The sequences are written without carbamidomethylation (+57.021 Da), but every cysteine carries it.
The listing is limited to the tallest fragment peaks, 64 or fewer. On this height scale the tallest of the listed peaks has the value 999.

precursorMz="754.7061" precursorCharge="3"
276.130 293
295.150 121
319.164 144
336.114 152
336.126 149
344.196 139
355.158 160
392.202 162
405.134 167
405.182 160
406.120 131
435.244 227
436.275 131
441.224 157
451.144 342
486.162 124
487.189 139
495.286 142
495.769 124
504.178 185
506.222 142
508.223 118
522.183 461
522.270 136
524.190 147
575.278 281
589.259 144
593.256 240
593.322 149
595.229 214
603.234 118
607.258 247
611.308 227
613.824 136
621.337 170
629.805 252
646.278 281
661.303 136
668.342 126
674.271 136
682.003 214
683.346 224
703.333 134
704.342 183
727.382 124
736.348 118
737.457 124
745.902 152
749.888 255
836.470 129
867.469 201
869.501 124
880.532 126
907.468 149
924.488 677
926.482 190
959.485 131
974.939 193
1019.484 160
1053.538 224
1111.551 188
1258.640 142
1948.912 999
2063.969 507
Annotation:
441.224 y3 +HER
683.346 y5 +LE
867.469 y7 +LA
924.488 y8 +G
1053.538 y9 +E
749.888 y14^2+
1948.912 y18
974.939 y18^2+
907.468 y8-17
451.144 internal DDGY
Proposed peptide: SLIDDGYAVAFGEGLALEHER (90%)
PTMs: none
Formula: C100H152N26O34
Monoisotopic mass: 2261.0964 Da
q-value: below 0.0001
From protein: Enoyl-CoA hydratase/isomerase family (CCNA_01794, A0A0H3C7F5)
Residues: 209-229
Species: Caulobacter vibrioides
Observed mass: 2261.096 Da
Residues whose order the peaks leave open: S1-I3, D4-Y7, A8-G12, L15-A16, L17-E18, H19-R21

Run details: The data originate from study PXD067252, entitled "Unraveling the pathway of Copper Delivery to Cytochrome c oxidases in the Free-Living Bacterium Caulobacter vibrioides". The sample was prepared from Caulobacter vibrioides NA1000. Recorded for this sample: strain: NA1000; material: whole cells. The enzyme used for digestion was trypsin. Mass spectrometer: timsTOF Pro.